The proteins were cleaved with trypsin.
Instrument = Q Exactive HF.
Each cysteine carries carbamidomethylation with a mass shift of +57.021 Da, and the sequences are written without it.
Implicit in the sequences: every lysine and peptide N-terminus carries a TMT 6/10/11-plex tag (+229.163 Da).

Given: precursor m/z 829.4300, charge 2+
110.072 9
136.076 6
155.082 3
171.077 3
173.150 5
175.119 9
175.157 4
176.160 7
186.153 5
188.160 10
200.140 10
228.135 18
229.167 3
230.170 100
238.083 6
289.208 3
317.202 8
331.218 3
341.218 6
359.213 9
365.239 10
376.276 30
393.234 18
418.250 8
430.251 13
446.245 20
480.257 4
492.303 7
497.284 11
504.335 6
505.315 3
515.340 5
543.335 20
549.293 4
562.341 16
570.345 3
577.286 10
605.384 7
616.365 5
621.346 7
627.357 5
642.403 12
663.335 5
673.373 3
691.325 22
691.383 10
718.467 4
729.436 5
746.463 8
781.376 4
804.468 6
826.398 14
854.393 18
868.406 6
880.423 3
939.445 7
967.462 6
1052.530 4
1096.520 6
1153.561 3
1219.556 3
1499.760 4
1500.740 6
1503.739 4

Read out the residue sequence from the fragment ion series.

The precursor's neutral mass is 1656.845 Da, given m/z 829.4300 and charge 2+.

y series, reading in from the C-terminus, initial value water plus a proton (19.018):
y1 376.276: +357.258 = K(+229.16)
y2 505.315: +129.039 = E
y3 562.341: +57.026 = G
y4 691.383: +129.042 = E
y5 804.468: +113.085 = L/I
Last y ion to whole peptide (MH+): 853.38 = a gap that this step does not resolve

b series, N-terminal end first, starting from the mass of a proton (1.007):
b1 317.202: +316.195 = S with the terminal +229.16
b2 446.245: +129.043 = E
b3 577.286: +131.041 = M
b4 691.325: +114.039 = N
b5 854.393: +163.068 = Y
b7 1096.520: +242.127 = a gap that fits E + L/I (order open)
From the last b ion up to MH+ less water: 543.32 = a gap that fits K(+229.16) + W (order open)

It matches SEMNYIEGEK, which is 1656.843 Da by calculation. The mass differences alone cannot distinguish L from I.

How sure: 99%
Peak labels: [(376.276, "y1"), (505.315, "y2"), (562.341, "y3"), (691.383, "y4"), (804.468, "y5"), (317.202, "b1"), (446.245, "b2"), (577.286, "b3"), (691.325, "b4"), (854.393, "b5"), (1096.520, "b7"), (673.373, "y4-H2O"), (289.208, "a1"), (418.250, "a2"), (549.293, "a3"), (663.335, "a4"), (826.398, "a5"), (136.076, "immonium Y"), (230.170, "cleaved tag")]